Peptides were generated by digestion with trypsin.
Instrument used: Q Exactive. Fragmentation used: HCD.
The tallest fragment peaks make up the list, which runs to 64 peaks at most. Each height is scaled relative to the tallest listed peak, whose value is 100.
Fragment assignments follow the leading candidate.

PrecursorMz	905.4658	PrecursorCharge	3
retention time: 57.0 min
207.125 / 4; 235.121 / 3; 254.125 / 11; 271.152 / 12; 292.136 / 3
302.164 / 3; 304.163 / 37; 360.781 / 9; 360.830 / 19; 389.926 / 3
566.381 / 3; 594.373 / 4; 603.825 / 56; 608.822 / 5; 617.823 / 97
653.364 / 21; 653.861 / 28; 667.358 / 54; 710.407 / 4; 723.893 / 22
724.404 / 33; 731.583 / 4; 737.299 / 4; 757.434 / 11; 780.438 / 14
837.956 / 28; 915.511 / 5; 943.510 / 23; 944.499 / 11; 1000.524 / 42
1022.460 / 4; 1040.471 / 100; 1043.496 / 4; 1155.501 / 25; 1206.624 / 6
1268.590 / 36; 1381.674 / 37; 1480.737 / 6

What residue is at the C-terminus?
Arginine, i.e. R.

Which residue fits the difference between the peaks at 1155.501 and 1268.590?
Spacing 113.089 -> leucine or isoleucine (L/I), residue mass 113.084.

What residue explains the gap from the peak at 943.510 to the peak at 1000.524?
That is a gap of 57.014, so it matches glycine (G) (residue mass 57.021).

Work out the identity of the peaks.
{"207.125": "int PH-CO", "235.121": "int PH", "254.125": "b2-NH3", "271.152": "b2", "304.163": "y2", "566.381": "a5", "594.373": "b5", "608.822": "b11-H2O++", "617.823": "b11++", "667.358": "b12++", "723.893": "b13++", "757.434": "b6", "780.438": "b14++", "837.956": "b15++", "915.511": "a8", "943.510": "b8", "1000.524": "b9", "1022.460": "y8-H2O", "1040.471": "y8", "1155.501": "y9", "1268.590": "y10", "1381.674": "y11", "1480.737": "y12"}

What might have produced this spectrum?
{"NRPIIYGEGPHVIIDPTFEFDER": "near certain, 99%"}